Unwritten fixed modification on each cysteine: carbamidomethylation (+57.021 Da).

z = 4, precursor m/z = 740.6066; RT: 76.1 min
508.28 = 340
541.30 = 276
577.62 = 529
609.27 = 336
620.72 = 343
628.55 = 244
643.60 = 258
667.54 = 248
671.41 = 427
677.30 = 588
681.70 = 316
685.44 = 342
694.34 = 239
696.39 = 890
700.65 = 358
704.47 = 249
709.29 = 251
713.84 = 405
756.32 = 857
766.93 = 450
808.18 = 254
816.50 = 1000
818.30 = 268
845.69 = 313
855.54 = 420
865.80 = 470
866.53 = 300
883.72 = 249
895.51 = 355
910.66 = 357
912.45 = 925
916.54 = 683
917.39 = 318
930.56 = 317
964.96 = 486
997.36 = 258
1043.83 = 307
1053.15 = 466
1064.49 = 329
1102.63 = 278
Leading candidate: DPTNIKWGEAGAEYVVESTGVFTTMEK (confident, 99%)
PTMs: none; Mass error: +0.5 ppm; Matched intensity: 40%; Bonds covered: 9 of 26; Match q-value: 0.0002; Residues the ladder does not order: D1-I5, K6-E13, S18-V21, T24-K27
Interpreted peaks:
508.28 = 340 (y4)
541.30 = 276 (b5)
577.62 = 529 (unknown)
609.27 = 336 (y5)
620.72 = 343 (unknown)
628.55 = 244 (unknown)
643.60 = 258 (unknown)
667.54 = 248 (unknown)
671.41 = 427 (unknown)
677.30 = 588 (unknown)
681.70 = 316 (unknown)
685.44 = 342 (b13^2)
694.34 = 239 (unknown)
696.39 = 890 (unknown)
700.65 = 358 (unknown)
704.47 = 249 (unknown)
709.29 = 251 (unknown)
713.84 = 405 (unknown)
756.32 = 857 (y6)
766.93 = 450 (b14^2)
808.18 = 254 (unknown)
816.50 = 1000 (b15^2)
818.30 = 268 (unknown)
845.69 = 313 (unknown)
855.54 = 420 (y7 or b7)
865.80 = 470 (b16^2)
866.53 = 300 (unknown)
883.72 = 249 (unknown)
895.51 = 355 (unknown)
910.66 = 357 (unknown)
912.45 = 925 (y8 or b8)
916.54 = 683 (unknown)
917.39 = 318 (unknown)
930.56 = 317 (b17^2)
964.96 = 486 (unknown)
997.36 = 258 (unknown)
1043.83 = 307 (unknown)
1053.15 = 466 (y20^2 or b20^2)
1064.49 = 329 (unknown)
1102.63 = 278 (b21^2)

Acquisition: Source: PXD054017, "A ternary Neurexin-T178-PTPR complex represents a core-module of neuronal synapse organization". Species listed for the study: Mus musculus and Rattus norvegicus. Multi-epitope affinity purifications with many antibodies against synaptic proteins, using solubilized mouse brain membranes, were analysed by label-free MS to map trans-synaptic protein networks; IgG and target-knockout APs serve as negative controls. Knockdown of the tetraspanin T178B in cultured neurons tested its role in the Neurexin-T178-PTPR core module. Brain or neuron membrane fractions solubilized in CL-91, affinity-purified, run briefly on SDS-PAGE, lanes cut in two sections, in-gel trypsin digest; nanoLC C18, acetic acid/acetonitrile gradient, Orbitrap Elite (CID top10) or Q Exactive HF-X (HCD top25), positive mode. Conditions of this sample: material: brain membrane fraction; treatment: affinity purification with anti-GBRG2; method: Orbitrap Elite, CID top10. Proteins were subjected to digestion with trypsin. Method used for fragmentation: CID. Fragment tolerance: 0.5 m/z.